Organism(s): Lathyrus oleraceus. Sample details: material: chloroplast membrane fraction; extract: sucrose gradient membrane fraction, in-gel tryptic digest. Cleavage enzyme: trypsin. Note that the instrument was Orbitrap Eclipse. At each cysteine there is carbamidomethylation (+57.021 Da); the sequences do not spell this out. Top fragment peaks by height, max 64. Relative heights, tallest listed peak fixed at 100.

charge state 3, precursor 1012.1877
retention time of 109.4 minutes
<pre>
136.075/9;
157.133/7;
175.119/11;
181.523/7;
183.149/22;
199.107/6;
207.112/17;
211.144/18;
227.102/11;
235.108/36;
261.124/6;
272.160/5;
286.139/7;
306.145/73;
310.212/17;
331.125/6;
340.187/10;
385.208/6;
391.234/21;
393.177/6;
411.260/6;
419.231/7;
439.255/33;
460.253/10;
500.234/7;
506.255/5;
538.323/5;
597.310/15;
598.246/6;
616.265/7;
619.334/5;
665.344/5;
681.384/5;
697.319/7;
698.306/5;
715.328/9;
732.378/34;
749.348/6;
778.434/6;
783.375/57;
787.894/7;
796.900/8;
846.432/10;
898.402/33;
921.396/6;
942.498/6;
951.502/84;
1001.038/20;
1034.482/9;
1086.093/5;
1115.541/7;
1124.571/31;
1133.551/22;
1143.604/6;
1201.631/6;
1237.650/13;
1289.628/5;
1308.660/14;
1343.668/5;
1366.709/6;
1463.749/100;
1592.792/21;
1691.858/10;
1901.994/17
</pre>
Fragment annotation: {"imm. Y": 136.075, "y1": 175.119, "int. PI-CO": 183.149, "int. EP-CO": 199.107, "a2": 207.112, "int. PI": 211.144, "int. EP": 227.102, "b2": 235.108, "int. AIS": 272.160, "int. N[Deamidated]GL": 286.139, "b3": 306.145, "int. LVP": 310.212, "int. SQD": 331.125, "int. PEI": 340.187, "int. N[Deamidated]GLV": 385.208, "a4": 391.234, "b4": 419.231, "int. PIVE": 439.255, "y4": 460.253, "b5": 506.255, "y5": 597.310, "y11++": 619.334, "int. PEILLD": 681.384, "y13++": 732.378, "b7": 749.348, "y7": 783.375, "y14-H2O++": 787.894, "y14++": 796.900, "y15++": 846.432, "y8": 898.402, "b9": 921.396, "y17-H2O++": 942.498, "y17++": 951.502, "y18++": 1001.038, "b10": 1034.482, "y20++": 1086.093, "b11-H2O": 1115.541, "y10": 1124.571, "b11": 1133.551, "y21++": 1143.604, "y11": 1237.650, "y24++": 1308.660, "y12": 1366.709, "y13": 1463.749, "y14": 1592.792, "y15": 1691.858, "y17": 1901.994}
Interpretation: YAAISQDN[Deamidated]GLVPIVEPEILLDGEHGIDR
Reliability: 99%
Elemental formula: C134H212N34O46; Theoretical neutral mass: 3033.5295 Da; Cleavages seen: 20 of 27; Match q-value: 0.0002; Order not shown by the fragments: Y1-A2, Q6-D7, P12-I13, G22-E23, G25-D27